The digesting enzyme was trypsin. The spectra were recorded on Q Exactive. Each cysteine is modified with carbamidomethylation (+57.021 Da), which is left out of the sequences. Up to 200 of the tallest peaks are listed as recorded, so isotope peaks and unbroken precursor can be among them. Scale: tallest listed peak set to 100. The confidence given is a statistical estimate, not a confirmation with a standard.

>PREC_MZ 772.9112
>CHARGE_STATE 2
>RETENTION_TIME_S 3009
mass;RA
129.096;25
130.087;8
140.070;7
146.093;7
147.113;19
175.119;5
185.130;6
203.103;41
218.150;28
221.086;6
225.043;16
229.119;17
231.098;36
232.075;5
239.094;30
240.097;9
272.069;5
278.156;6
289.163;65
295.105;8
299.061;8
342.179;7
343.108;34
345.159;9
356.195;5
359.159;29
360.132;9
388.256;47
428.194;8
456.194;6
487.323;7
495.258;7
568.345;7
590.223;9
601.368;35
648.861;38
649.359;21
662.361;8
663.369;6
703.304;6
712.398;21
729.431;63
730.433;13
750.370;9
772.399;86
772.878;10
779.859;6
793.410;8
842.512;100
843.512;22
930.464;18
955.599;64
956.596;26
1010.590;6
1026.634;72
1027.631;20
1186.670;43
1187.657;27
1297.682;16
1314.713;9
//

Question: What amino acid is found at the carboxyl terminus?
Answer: Lysine, i.e. K.

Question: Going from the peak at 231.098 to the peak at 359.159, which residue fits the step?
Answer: The gap amounts to 128.061; the matching residue is glutamine (Q) at residue mass 128.059.

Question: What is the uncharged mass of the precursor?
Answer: 1543.808 Da [(m/z − 1.00728) × 2].

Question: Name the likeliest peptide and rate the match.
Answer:
* TEQCALIQNVVAAK (99%)

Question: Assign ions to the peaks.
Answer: 842.512 y8 | 1026.634 y10 | 955.599 y9 | 729.431 y7 | 388.256 y4 | 1186.670 y11 | 203.103 a2 | 231.098 b2 | 601.368 y6 | 359.159 b3 | 218.150 y2 | 956.596 y9 M+1 | 843.512 y8 M+1 | 712.398 y7-NH3 | 1027.631 y10 M+1 | 147.113 y1 | 1297.682 y12-NH3 | 730.433 y7 M+1 | 1314.713 y12 | 345.159 int(CAL) | 360.132 int(QCA) | 590.223 b5 | 130.087 y1-NH3 | 342.179 int(QNV) | 487.323 y5 | 703.304 b6 | 185.130 int(AL) | 232.075 int(CA) | 356.195 int(IQN)

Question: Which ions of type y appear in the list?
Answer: y1, y2, y4, y5, y6, y7, y8, y9, y10, y11 and y12.

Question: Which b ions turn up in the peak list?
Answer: b2, b3, b5 and b6.

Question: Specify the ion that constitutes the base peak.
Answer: mz=842.512; ion=y8; description=the last 8 residues (IQNVVAAK), charge 1+

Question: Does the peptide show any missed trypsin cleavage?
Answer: Missed sites: 0.